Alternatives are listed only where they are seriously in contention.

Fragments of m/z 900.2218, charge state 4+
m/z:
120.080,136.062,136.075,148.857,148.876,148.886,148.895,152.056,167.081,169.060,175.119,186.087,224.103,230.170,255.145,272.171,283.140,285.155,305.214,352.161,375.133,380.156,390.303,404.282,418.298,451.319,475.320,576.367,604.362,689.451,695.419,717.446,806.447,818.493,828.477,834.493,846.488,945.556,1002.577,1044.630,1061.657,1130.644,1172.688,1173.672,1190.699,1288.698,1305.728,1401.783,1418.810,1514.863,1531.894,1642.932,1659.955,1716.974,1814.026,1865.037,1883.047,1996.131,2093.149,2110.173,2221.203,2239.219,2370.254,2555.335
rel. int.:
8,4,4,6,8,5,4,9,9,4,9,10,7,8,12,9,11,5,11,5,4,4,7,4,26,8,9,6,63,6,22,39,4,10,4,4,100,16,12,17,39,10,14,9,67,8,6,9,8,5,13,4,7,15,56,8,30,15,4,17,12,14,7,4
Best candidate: [TMTpro]-IGELEVGQMENIS[Phospho]PGQIIDEPIRPVNIPR
Estimated probability: 0.99
Modified residues: a TMTpro tag on the N-terminus and phosphorylation on S13 | Formula: C148[13C]7H259N40[15N]2O51PS | Calculated monoisotopic mass: 3596.8598 Da | Mass error: -0.5 ppm | Matched intensity: 86% | Organism: Mus musculus | Measured neutral mass: 3596.858 Da
Fragment annotation: 846.49 b5 | 1190.70 y10 | 604.36 b3 | 1814.03 y16 | 717.45 b4 | 1061.66 y9 | 1883.05 y17-H3PO4 | 418.30 b1 | 695.42 y6 | 1044.63 y9-NH3 | 2110.17 y19-H3PO4 | 945.56 b6 | 1996.13 y18-H3PO4 | 1716.97 y15 | 2239.22 y20-H3PO4 | 1172.69 y10-H2O | 1531.89 y13 | 255.15 y2-NH3 | 1002.58 b7 | 305.21 tag ion | 283.14 int(PGQ) | 818.49 a5 | 186.09 int(GQ) | 1130.64 b8 | 175.12 y1 | 1173.67 y10-NH3 | 272.17 y2 | 475.32 b2 | 1401.78 y12-NH3 | 1418.81 y12 | 1288.70 y11-NH3 | 1659.96 y14 | 2370.25 y21-H3PO4 | 390.30 a1 | 689.45 a4 | 576.37 a3 | 1305.73 y11 | 285.16 int(VGQ) | 1514.86 y13-NH3 | 2555.34 y23-H3PO4 | 1642.93 y14-NH3 | 834.49 y7-NH3 | 375.13 int(MEN) | 828.48 b5-H2O

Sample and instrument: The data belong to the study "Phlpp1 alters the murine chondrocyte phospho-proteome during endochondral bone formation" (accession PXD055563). The biological material was derived from Mus musculus. Recorded for this sample: material: chondrocytes; extract: phosphopeptide enriched (Fe-NTA); fraction: 07. enzyme=trypsin. The data come from Orbitrap Fusion Lumos.